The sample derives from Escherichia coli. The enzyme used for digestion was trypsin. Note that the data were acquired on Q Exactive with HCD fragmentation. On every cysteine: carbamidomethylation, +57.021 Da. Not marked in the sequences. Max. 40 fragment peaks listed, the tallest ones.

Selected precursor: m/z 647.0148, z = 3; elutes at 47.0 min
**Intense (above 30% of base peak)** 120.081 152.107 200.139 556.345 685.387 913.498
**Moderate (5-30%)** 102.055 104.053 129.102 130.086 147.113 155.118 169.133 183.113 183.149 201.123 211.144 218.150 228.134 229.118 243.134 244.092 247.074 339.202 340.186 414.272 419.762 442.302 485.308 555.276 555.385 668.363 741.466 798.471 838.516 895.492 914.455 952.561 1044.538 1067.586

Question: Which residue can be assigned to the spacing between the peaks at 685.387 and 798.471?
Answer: The difference is 113.084, which corresponds to leucine or isoleucine (L/I), residue mass 113.084.

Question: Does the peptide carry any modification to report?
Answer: Yes, the peptide bears crotonylation on K15.

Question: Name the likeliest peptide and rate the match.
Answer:
1. NLPIETNIMDLEAAK[Crotonyl]AK - 0.99

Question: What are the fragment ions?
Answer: [(102.06, "imm E"), (104.05, "imm M"), (129.10, "y1-H2O+"), (130.09, "y1-NH3+"), (147.11, "y1+"), (183.15, "int(LP-CO)"), (200.14, "a2+"), (201.12, "y2-NH3+"), (211.14, "int(LP)"), (218.15, "y2+"), (228.13, "b2+"), (229.12, "int(DL)"), (243.13, "int(IE)"), (247.07, "int(MD)"), (339.20, "int(AAK[Crotonyl])"), (340.19, "int(PIE)"), (414.27, "y3+"), (485.31, "y4+"), (555.28, "int(PIETN)"), (556.35, "y5+"), (668.36, "b6+"), (685.39, "y6+"), (798.47, "y7+"), (895.49, "b8+"), (913.50, "y8+"), (1044.54, "y9+")]